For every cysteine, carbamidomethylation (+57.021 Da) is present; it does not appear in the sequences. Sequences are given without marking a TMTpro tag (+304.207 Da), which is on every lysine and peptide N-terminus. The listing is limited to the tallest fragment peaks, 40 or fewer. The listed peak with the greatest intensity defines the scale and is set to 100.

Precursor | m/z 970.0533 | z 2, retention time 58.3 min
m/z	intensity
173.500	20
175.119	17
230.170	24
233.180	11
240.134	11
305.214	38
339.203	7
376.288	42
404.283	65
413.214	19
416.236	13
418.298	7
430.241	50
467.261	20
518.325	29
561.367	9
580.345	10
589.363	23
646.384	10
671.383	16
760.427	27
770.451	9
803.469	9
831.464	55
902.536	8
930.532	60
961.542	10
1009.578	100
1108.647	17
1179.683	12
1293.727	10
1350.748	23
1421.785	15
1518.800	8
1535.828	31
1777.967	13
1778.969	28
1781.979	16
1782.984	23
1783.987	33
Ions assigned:
175.119 → y1
430.241 → y4
671.383 → y7
770.451 → y8
1009.578 → y11
1108.647 → y12
1179.683 → y13
1293.727 → y14
1350.748 → y15
1421.785 → y16
1535.828 → y17
404.283 → b1
518.325 → b2
589.363 → b3
646.384 → b4
760.427 → b5
831.464 → b6
930.532 → b7
413.214 → y4-NH3
1518.800 → y17-NH3
376.288 → a1
561.367 → a3
803.469 → a6
902.536 → a7
961.542 → p-NH3++
240.134 → int PAA
339.203 → int AVPA
467.261 → int PAAVGA
305.214 → cleaved tag
Plausible peptides:
#1 VNAGNAVPAAVGAIPASR - very high, 99%
Calculated monoisotopic mass: 1938.0971 Da
Precursor mass error: -2.6 ppm
Intensity explained: 79%
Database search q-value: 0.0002
Order not shown by the fragments: P8-A10, G12-I14, P15-S17

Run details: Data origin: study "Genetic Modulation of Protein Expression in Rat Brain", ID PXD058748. The sample was prepared from Rattus norvegicus. Sample conditions: material: whole brain. The protease used was trypsin. Instrument: Orbitrap Fusion; fragmentation: HCD.